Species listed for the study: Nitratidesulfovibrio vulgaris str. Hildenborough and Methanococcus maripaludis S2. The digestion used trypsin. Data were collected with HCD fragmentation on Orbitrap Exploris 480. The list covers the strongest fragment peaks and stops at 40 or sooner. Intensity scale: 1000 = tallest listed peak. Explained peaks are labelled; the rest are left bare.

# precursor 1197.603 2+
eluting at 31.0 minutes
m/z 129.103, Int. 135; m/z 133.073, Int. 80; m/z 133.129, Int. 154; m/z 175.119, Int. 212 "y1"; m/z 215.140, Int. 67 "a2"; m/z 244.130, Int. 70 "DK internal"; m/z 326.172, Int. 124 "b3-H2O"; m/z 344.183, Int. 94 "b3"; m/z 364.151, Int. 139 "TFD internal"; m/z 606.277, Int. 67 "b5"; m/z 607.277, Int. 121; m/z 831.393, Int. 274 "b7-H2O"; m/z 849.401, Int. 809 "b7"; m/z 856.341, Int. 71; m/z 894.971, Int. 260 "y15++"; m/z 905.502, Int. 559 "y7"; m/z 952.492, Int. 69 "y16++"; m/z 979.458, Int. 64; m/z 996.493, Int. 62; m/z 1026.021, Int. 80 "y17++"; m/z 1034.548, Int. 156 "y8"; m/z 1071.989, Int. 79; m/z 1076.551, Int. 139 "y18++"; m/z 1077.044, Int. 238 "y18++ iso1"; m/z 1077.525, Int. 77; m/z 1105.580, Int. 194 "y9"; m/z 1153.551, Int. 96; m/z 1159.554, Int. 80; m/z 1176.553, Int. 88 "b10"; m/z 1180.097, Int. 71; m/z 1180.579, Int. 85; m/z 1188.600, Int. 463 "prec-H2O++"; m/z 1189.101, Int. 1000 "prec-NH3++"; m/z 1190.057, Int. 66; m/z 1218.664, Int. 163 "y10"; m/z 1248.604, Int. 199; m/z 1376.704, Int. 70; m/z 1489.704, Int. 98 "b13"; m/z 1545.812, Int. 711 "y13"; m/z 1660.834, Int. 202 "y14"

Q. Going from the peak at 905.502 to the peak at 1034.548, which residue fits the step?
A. The distance between the peaks is 129.046, which fits the residue mass of glutamate (E), 129.043.

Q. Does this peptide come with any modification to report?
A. None to report.

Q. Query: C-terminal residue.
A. R, that is, arginine.

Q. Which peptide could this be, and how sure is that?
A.
* EITFDKDPTELAEPYGWVKR, probability 99%

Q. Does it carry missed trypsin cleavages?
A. 2 in total, after K6 and K19.

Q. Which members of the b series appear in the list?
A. b3, b5, b7, b10 and b13.

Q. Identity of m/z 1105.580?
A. Peak at m/z 1105.580, assigned y9: the last 9 residues (AEPYGWVKR), charge 1+.

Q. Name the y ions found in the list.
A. y1, y7, y8, y9, y10, y13, y14, y15, y16, y17 and y18.